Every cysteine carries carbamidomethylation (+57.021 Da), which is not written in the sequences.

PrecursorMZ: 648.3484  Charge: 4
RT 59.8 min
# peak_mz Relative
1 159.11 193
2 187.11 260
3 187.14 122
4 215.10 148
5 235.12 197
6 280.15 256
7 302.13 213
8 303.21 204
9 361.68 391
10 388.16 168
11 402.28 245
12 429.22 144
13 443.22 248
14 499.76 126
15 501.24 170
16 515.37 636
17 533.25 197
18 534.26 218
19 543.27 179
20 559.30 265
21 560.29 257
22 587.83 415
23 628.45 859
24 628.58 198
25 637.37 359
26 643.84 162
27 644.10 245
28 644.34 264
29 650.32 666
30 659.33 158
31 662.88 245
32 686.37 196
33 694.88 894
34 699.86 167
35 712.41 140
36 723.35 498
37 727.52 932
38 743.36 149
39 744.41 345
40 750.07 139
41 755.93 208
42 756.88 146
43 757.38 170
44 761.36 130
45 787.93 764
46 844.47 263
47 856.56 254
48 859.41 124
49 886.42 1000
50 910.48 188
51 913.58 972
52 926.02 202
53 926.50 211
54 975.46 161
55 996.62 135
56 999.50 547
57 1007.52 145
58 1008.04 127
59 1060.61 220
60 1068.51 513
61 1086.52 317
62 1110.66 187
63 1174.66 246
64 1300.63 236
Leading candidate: QTIPHYYLSVDVNM[+15.9949]GEVLLVRK
Conf.: 99%
Also possible: none in contention
PTMs: oxidation on M14
Molecular formula: C117H188N30O34S
Mass error: +0.8 ppm
Explained intensity: 86%
Cleavages seen: 17 of 21
Protein: Dihydrolipoyllysine-residue acetyltransferase component of pyruvate dehydrogenase complex, mitochondrial (Dlat, Q8BMF4)
Observed mass: 2589.364 Da
Stretches of unproven order: Q1-I3, P4-H5, R21-K22
Marked peaks:
  303.21 y2
  402.28 y3
  515.37 y4
  628.45 y5
  727.52 y6
  856.56 y7
  913.58 y8
  1060.61 y9
  1174.66 y10
  587.83 y10 2+
  637.37 y11 2+
  694.88 y12 2+
  744.41 y13 2+
  787.93 y14 2+
  844.47 y15 2+
  926.02 y16 2+
  1007.52 y17 2+
  750.07 y19 3+
  659.33 b11 2+
  996.62 y9-CH4SO
  1110.66 y10-CH4SO
  662.88 y12-CH4SO 2+
  686.37 y12-NH3 2+
  712.41 y13-CH4SO 2+
  755.93 y14-CH4SO 2+
  559.30 b5-H2O
  560.29 b5-NH3
  280.15 b5-H2O 2+
  723.35 b6-NH3
  361.68 b6-H2O 2+
  886.42 b7-NH3
  443.22 b7-H2O 2+
  999.50 b8-NH3
  499.76 b8-H2O 2+
  1086.52 b9-NH3
  543.27 b9-H2O 2+
  1300.63 b11-NH3
  650.32 b11-H2O 2+
  699.86 b12-H2O 2+
  756.88 b13-H2O 2+
  757.38 b13-NH3 2+
  643.84 parent-H2O 4+
  644.10 parent-NH3 4+
  159.11 int(SV-CO)
  187.11 int(SV)
  215.10 int(VD)
  235.12 int(PH)
  302.13 int(SVD)
  761.36 int(PHYYLS)
  644.34 parent-NH3 4+ iso1

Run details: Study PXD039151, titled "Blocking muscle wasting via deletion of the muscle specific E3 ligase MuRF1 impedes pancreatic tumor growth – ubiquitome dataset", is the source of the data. This one is from Mus musculus. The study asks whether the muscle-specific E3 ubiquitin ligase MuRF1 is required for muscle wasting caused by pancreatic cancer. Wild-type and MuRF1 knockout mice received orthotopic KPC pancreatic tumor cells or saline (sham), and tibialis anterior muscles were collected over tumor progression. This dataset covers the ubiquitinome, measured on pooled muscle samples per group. The sample: material: tibialis anterior muscle (pooled); extract: diGly (K-ε-GG) ubiquitin remnant peptide enrichment. The digestion used trypsin. Which instrument and fragmentation? Orbitrap Fusion Lumos and HCD.